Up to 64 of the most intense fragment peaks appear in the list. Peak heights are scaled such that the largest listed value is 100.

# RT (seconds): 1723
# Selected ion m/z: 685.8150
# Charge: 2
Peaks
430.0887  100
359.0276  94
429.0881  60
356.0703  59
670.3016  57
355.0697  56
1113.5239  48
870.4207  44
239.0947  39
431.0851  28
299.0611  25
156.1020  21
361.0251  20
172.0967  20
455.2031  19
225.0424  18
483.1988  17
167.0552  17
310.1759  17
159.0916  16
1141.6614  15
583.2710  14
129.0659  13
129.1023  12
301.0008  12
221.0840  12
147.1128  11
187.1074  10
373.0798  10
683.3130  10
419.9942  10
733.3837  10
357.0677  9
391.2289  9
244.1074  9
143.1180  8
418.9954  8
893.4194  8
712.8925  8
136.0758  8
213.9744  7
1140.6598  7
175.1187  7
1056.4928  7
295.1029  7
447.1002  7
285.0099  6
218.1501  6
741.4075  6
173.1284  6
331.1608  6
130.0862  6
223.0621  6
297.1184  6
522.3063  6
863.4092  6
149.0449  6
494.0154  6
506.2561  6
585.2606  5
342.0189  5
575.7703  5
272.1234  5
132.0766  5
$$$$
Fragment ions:
129.1023 → y1-H2O
130.0862 → y1-NH3
136.0758 → imm. Y
147.1128 → y1
159.0916 → imm. W
297.1184 → b3-H2O
310.1759 → y2
483.1988 → b4-H2O
583.2710 → y5
670.3016 → y6
683.3130 → b5-H2O
870.4207 → y7
1056.4928 → y8
1113.5239 → y9
Candidate: EQGWK[+72.0211]SGSEYK (90%)
Formula: C60H87N15O22; Monoisotopic mass: 1369.6150 Da; Precursor mass error: +0.3 ppm; Neutral mass: 1369.615 Da

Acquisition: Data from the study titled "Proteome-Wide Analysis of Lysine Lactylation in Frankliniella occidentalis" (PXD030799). Taxon: Frankliniella sp. BIOUG14947-G11. The sample: material: whole insect; extract: anti-lactyllysine immunoaffinity enrichment. Proteins were subjected to digestion with trypsin. For these measurements the instrument was Q Exactive HF and fragmentation was done by HCD.